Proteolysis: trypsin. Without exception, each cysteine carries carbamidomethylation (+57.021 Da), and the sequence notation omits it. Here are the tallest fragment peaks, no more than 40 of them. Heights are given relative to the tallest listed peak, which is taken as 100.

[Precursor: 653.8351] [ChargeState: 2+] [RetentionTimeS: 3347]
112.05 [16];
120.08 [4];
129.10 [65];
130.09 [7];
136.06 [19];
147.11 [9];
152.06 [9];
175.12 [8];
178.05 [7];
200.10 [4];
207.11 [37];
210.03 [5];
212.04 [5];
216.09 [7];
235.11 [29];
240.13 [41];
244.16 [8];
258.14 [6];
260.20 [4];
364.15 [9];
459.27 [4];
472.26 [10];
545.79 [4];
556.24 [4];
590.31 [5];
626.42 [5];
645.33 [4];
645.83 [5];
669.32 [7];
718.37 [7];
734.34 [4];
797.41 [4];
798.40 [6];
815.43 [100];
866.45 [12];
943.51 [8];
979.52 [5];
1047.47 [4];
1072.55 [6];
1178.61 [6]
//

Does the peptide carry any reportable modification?
The answer is no.

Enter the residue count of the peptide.
12 residues.

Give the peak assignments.
147.11  y1 +K
260.20  y2 +L
590.31  y5 +SEN
718.37  y7 +GA
815.43  y8 +P
943.51  y9 +K
472.26  y9++
1072.55  y10 +E
235.11  b2 +SF
364.15  b3 +E
1047.47  b10
129.10  y1-H2O
130.09  y1-NH3
797.41  y8-H2O
798.40  y8-NH3
207.11  a2
240.13  internal EK-H2O
258.14  internal EK
556.24  internal PGASEN
120.08  Imm-F

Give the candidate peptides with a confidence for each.
SFEKPGASENLK (confidence 0.99)

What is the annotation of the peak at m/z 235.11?
The signal at m/z 235.11 corresponds to b2, namely the first 2 residues (SF), charge 1+.

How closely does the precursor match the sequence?
With a calculated m/z of 653.8355, the error comes to -0.6 ppm.

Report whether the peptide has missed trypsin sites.
No.